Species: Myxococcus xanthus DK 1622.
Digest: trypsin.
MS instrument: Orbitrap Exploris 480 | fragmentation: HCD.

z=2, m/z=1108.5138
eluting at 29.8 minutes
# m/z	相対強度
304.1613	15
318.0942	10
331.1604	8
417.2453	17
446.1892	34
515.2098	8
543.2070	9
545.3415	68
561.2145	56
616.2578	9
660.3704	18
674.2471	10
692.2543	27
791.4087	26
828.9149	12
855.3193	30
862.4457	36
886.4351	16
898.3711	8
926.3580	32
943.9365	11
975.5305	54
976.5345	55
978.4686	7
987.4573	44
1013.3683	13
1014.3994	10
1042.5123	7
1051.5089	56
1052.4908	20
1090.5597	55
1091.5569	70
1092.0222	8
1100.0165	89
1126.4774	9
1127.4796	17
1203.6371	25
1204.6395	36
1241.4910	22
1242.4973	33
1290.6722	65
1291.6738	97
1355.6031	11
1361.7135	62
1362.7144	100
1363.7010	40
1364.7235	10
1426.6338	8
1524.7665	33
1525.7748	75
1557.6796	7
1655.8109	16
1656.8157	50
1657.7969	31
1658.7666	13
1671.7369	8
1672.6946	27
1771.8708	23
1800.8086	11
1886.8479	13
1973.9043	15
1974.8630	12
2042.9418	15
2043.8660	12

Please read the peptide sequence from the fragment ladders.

Neutral mass 2215.013 Da (precursor m/z 1108.5138, 2+).

y series read C-terminus first; origin at water plus a proton (19.018):
y2 304.1613: +285.1435 = possibly E + R, or V + W (order not shown)
y3 417.2453: +113.0840 = L/I
y4 545.3415: +128.0962 = K
y5 660.3704: +115.0289 = D
y6 791.4087: +131.0383 = M
y7 862.4457: +71.0370 = A
y8 975.5305: +113.0848 = L/I
y9 1090.5597: +115.0292 = D
y10 1203.6371: +113.0774 = L/I
y11 1290.6722: +87.0351 = S
y12 1361.7135: +71.0413 = A
y13 1524.7665: +163.0530 = Y
y14 1655.8109: +131.0444 = M
Subtracting the last y ion from MH+: 560.21 = unidentified residues

Start at 1.007 (a proton) and follow the b series from the N-terminus:
b(n) 331.1604: +330.1531 = unidentified residues
b(n) 446.1892: +115.0288 = D
b(n) 561.2145: +115.0253 = D
b(n) 692.2543: +131.0398 = M
b(n) 855.3193: +163.0650 = Y
b(n) 926.3580: +71.0387 = A
b(n) 1126.4774: +200.1194 = possibly L/I + S, or T + V (order not shown)
b(n) 1241.4910: +115.0136 = D

What the steps support is [gap 330.1531]DDMYASLDLAMDKL[gap 285.1435]; they leave the rest open. L = Leu or Ile.

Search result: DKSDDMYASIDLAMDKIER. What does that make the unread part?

DKS weighs 330.154, for the gap of 330.1531.
ER weighs 285.144, for the gap of 285.1435.
Total: 2215.014 Da calculated, 2215.013 Da from the precursor.

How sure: 99%
Labelled peaks: 304.1613 = y2 | 417.2453 = y3 | 545.3415 = y4 | 660.3704 = y5 | 791.4087 = y6 | 862.4457 = y7 | 975.5305 = y8 | 1090.5597 = y9 | 1203.6371 = y10 | 1290.6722 = y11 | 1361.7135 = y12 | 1524.7665 = y13 | 1655.8109 = y14 | 331.1604 = b3 | 446.1892 = b4 | 561.2145 = b5 | 692.2543 = b6 | 855.3193 = b7 | 926.3580 = b8 | 1126.4774 = b10 | 1241.4910 = b11 | 543.2070 = b5-H2O | 674.2471 = b6-H2O | 318.0942 = internal SDD | 976.5345 = y8 iso1 | 1091.5569 = y9 iso1 | 1204.6395 = y10 iso1 | 1242.4973 = b11 iso1 | 1291.6738 = y11 iso1 | 1362.7144 = y12 iso1